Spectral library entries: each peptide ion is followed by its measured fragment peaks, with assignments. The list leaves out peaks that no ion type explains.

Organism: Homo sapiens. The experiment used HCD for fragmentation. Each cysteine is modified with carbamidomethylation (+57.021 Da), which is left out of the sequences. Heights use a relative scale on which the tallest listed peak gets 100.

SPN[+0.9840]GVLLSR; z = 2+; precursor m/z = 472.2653
(157.098 37) <a2>
(175.120 9) <y1>
(185.093 13) <b2>
(213.088 8) <internal PN[+0.9840]>
(245.127 2) <y2-NH3>
(262.152 7) <y2>
(270.111 2) <internal PN[+0.9840]G>
(270.184 1) <internal GVL>
(272.126 2) <a3>
(300.121 6) <b3>
(369.179 2) <internal PN[+0.9840]GV>
(375.237 13) <y3>
(419.745 4) <y8-H2O++>
(428.751 78) <y8++>
(463.263 6) <precursor-H2O++>
(488.321 29) <y4>
(587.393 10) <y5>
(644.413 31) <y6>
(742.416 4) <y7-NH3>
(759.440 100) <y7>
(856.489 2) <y8>
Probability: 99%